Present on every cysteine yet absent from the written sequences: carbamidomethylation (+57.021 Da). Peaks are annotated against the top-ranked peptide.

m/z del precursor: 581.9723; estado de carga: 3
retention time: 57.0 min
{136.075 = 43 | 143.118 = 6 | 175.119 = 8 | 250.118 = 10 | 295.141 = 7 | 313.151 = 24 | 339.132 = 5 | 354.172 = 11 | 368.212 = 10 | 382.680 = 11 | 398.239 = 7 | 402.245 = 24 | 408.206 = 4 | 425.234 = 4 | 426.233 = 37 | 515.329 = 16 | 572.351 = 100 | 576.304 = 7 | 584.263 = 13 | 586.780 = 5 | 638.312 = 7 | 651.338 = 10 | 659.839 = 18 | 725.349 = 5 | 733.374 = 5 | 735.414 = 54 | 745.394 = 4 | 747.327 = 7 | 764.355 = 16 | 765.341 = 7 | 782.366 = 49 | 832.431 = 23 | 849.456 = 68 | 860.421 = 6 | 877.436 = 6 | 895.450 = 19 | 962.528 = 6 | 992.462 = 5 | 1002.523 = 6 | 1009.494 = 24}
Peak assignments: y5 = 572.351; y7 = 849.456; y6 = 735.414; b8 = 782.366; imm(Y) = 136.075; b4 = 426.233; b3 = 313.151; y3 = 402.245; b10 = 1009.494; y7-17 = 832.431; b9 = 895.450; y12^2 = 659.839; y4 = 515.329; b8-18 = 764.355; int PDSGLN = 584.263; y6^2 = 368.212; y1 = 175.119; b3-18 = 295.141; b8-17 = 765.341; a4 = 398.239; b6 = 638.312; b9-18 = 877.436; b10-17 = 992.462; b7 = 725.349; y7^2 = 425.234
Proposed sequence: PSQLPDSGLNYGLNIR 0.99
Share of listed intensity explained: 85%
Bond coverage: 11 of 15
Protein match: Pre-mRNA-splicing factor cwf28 (cwf28, O43031)
Position in protein: 83-98
Species: Schizosaccharomyces pombe

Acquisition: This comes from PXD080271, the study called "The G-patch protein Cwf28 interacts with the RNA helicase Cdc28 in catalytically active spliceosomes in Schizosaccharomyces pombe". The material is from Schizosaccharomyces pombe. Experimental condition: strain: h- cwf28-TAP::KanMX4; genotype: Cwf28 C-terminally TAP-tagged; material: tandem affinity purification eluate from cells; treatment: bait: Cwf28-TAP; medium: YE + 5S, 32 °C; extract: tandem affinity purification, tryptic digest. Cleavage enzyme: trypsin. Acquisition details: instrument LTQ Orbitrap Elite, fragmentation HCD.